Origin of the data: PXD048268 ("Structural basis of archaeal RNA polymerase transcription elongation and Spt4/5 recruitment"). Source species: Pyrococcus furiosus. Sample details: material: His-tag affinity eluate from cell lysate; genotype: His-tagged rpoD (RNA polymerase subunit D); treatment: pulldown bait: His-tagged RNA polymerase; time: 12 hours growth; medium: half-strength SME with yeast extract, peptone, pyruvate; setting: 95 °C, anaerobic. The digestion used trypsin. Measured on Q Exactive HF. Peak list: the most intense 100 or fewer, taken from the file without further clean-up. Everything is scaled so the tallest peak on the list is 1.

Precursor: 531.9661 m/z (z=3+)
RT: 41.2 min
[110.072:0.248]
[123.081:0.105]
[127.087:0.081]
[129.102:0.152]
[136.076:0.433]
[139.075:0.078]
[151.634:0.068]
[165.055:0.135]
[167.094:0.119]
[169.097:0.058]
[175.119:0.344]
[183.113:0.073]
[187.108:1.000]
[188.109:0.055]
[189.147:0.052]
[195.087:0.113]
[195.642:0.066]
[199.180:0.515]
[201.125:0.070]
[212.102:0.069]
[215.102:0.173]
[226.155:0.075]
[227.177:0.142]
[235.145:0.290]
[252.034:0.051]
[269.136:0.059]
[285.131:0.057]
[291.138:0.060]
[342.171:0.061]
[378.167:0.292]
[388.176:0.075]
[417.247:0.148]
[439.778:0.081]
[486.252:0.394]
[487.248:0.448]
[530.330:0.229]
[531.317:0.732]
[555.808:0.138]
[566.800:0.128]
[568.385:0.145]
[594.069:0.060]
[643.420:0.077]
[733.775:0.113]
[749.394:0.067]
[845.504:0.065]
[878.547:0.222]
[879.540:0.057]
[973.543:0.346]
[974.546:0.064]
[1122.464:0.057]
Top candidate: DVLVGHGAAMLLIER, 0.99
Mods: none | Calculated mass: 1592.8708 Da | Precursor mass error: +3.5 ppm | Explained intensity: 34% | Backbone bonds with an ion: 8 of 14 | Protein: DNA-directed RNA polymerase subunit beta (PF1564, Q8U0M3) | Order taken from the database: D1-V2, L3-G5, G7-A8, A9-M10, I13-E14
Ions assigned: Imm-H at 110.07, y1 at 175.12, a2 at 187.11, a2+i at 188.11, b2 at 215.10, y3 at 417.25, y4 at 530.33, y10²⁺ at 555.81, y5 at 643.42, b8 at 749.39, y7 at 845.50, y9 at 973.54, y9+i at 974.55